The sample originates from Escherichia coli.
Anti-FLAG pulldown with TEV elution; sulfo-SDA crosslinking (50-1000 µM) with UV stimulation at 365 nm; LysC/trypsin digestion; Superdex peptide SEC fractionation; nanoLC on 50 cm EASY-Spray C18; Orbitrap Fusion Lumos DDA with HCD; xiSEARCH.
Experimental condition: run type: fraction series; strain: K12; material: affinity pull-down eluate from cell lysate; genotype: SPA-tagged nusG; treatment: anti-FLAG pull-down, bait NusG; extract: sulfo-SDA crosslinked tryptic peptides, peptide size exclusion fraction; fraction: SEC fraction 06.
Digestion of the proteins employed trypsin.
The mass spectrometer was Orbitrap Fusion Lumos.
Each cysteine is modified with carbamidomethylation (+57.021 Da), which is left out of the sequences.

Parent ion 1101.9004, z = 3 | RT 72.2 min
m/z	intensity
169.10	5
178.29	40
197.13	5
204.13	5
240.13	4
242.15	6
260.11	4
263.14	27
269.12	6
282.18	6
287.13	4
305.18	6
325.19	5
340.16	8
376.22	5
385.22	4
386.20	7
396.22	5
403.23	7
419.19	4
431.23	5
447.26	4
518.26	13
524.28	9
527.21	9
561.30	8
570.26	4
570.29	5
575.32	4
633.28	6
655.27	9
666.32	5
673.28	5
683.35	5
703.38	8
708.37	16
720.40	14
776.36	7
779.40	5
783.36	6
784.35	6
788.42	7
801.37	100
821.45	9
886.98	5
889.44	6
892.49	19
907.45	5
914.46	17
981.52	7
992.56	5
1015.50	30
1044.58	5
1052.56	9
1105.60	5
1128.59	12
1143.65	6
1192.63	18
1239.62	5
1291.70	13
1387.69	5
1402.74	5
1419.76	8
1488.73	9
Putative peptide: GQTAYSSVILGNVGNQLLTMQITLPADDQQK
Match probability: 0.90
Modified residues: none; Molecular formula: C142H235N39O49S; Error: -0.7 ppm; Cleavages seen: 11 of 30; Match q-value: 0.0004; Protein's organism: Escherichia coli; Neutral mass: 3302.679 Da
Fragment assignments: 169.10 = internal PA; 242.15 = internal QL; 260.11 = internal MQ; 269.12 = b3-H2O; 282.18 = internal LPA; 287.13 = b3; 340.16 = b4-H2O; 385.22 = y3-H2O; 386.20 = y3-NH3; 403.23 = y3; 518.26 = y4; 527.21 = internal PADDQ; 633.28 = y5; 655.27 = internal PADDQQ; 776.36 = b8-H2O; 783.36 = y7-H2O; 784.35 = y7-NH3; 801.37 = y7; 889.44 = b9-H2O; 907.45 = b9; 914.46 = y8; 1015.50 = y9; 1128.59 = y10; 1239.62 = y11-NH3; 1387.69 = y12; 1488.73 = y13